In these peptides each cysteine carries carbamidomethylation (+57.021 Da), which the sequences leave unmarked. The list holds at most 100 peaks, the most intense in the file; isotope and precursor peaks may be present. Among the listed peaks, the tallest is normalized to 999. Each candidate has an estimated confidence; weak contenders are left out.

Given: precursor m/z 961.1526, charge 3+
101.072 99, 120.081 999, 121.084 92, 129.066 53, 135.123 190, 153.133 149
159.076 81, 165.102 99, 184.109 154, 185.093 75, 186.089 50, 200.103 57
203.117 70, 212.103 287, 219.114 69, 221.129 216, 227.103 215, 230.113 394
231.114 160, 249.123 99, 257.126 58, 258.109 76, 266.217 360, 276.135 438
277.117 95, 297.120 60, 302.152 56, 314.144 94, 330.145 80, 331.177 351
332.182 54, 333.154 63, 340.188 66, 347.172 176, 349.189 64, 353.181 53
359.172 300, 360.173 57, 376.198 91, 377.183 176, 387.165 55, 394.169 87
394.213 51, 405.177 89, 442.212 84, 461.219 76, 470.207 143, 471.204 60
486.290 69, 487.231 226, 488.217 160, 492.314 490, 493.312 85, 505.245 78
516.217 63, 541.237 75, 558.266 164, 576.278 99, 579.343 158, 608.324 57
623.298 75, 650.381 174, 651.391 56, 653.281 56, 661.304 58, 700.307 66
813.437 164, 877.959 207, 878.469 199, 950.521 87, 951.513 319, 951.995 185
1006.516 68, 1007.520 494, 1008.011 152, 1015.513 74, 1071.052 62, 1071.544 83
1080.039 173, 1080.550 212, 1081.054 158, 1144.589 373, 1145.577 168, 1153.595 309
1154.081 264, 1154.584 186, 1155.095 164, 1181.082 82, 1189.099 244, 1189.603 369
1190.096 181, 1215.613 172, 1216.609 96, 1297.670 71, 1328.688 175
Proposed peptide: AGTFQAFEQFGQQLLAHGHYASPEIK[Label:13C(6)]
Confidence: very high
Mods: a heavy SILAC label on K26
Chemical formula: C126[13C]6H191N35O38
Calculated mass: 2880.4291 Da
Error: +2.4 ppm
From protein: Spectrin alpha chain, non-erythrocytic 1 (Sptan1, P16546)
Organism: Mus musculus
Ions assigned: 120.081 [Imm-F], 1007.520 [y9+], 492.314 [y4+], 276.135 [int. FQ], 230.113 [b3+], 1144.589 [y10+], 1189.603 [y21++ isotope], 266.217 [y2+], 951.513 [y17++], 1153.595 [y20++], 359.172 [b4-H2O+], 212.103 [b3-H2O+], 1189.099 [y21++], 487.231 [b5-H2O+], 221.129 [int. TF-CO], 227.103 [int. PE], 877.959 [y16++], 135.123 [y1-H2O+], 1190.096 [y21++ 2nd isotope], 377.183 [b4+], 347.172 [int. FQA], 1328.688 [y12+], 650.381 [y6+], 1080.039 [y19++], 1215.613 [y11+], 558.266 [b6-H2O+], 813.437 [y7+], 488.217 [b5-NH3+], 231.114 [int. TF-H2O], 579.343 [y5+], 153.133 [y1+], 101.072 [a2+], 576.278 [b6+], 249.123 [int. TF], 1216.609 [y11+ isotope], 277.117 [int. FE], 314.144 [int. GQQ], 121.084 [Imm-F isotope], 405.177 [int. FEQ], 950.521 [y8+], 159.076 [int. GT], 505.245 [b5+], 258.109 [int. EQ], 185.093 [int. SP], 1015.513 [y18++], 219.114 [int. AF], 1006.516 [y18-H2O++], 340.188 [int. PEI], 349.189 [a4+], 333.154 [int. QFG], 1071.052 [y19-H2O++], 257.126 [int. QQ], 608.324 [y11++], 200.103 [int. QA], 360.173 [b4-H2O+ isotope], 387.165 [int. FEQ-H2O], 129.066 [b2+], 186.089 [int. GQ]

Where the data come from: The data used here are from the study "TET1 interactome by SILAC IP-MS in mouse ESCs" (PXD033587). The sample analysed here came from Mus musculus. Experimental condition: material: embryonic stem cells; silac mix: Tet1 FLAG IP (light) vs empty vector IP (heavy). Enzyme used for proteolysis: trypsin. Acquisition details: instrument LTQ Orbitrap Velos, fragmentation HCD.